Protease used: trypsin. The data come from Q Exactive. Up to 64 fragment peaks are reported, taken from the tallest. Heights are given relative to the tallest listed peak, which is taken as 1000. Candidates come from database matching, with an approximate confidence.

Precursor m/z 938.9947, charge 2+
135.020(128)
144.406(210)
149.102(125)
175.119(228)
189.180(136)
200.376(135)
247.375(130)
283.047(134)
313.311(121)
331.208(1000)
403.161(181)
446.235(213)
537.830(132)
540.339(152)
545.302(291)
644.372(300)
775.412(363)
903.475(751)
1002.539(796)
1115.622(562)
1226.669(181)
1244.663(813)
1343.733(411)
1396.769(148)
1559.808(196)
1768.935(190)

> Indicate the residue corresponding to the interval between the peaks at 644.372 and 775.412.
The distance between the peaks is 131.040, which fits the residue mass of methionine (M), 131.040.

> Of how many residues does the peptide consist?
It contains 17 residues.

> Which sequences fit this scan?
#1 LGFSEVELVQMVVDGVR 99%

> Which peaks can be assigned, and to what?
y1 at 175.119, y3 at 331.208, y4 at 446.235, y5 at 545.302, y6 at 644.372, y7 at 775.412, y8 at 903.475, y9 at 1002.539, y10 at 1115.622, y11 at 1244.663, y12 at 1343.733, y14 at 1559.808

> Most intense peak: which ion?
That's y3 at m/z 331.208, in other words the last 3 residues (GVR), charge 1+.

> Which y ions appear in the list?
y1, y3, y4, y5, y6, y7, y8, y9, y10, y11, y12 and y14.